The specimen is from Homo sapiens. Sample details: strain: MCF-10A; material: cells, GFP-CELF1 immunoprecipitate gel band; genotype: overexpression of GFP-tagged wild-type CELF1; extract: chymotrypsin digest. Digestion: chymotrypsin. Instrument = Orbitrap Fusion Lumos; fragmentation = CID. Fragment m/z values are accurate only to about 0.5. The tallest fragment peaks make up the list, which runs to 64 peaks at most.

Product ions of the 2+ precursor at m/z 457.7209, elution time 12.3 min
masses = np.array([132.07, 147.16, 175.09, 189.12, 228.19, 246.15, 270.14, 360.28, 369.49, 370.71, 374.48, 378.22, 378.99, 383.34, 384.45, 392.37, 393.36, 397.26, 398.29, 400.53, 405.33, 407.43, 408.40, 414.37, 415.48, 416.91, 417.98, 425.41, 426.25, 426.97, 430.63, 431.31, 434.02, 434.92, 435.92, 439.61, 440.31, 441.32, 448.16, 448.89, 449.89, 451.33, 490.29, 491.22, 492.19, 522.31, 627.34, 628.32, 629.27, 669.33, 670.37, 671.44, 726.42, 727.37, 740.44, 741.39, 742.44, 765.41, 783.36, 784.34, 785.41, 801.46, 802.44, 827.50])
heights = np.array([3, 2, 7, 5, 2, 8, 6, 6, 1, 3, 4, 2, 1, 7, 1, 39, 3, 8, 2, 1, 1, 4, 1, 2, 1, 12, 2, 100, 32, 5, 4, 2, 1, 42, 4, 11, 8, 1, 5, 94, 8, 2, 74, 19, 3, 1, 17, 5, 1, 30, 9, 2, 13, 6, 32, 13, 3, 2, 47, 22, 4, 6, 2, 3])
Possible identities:
#1 SSLHPM[Oxidation]GGL, 0.99
Elemental formula: C38H63N11O13S | Bond coverage: 8 of 8 | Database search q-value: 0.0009 | Protein: CUGBP Elav-like family member 1 (CELF1, Q92879) | Organism: Homo sapiens | Measured neutral mass: 913.427 Da
Labelled peaks:
  132.07 y_1
  147.16 a_2
  175.09 b_2
  189.12 y_2
  246.15 y_3
  270.14 b_3-H2O
  370.71 y_7²⁺
  392.37 b_8²⁺
  397.26 a_4
  414.37 y_8²⁺
  425.41 b_4
  426.25 b_4 13C
  448.89 p-H2O²⁺
  490.29 y_5
  491.22 y_5 13C
  522.31 b_5
  627.34 y_6
  628.32 y_6 13C
  669.33 b_6
  670.37 b_6 13C
  726.42 b_7
  727.37 b_7 13C
  740.44 y_7
  741.39 y_7 13C
  783.36 b_8
  784.34 b_8 13C
  827.50 y_8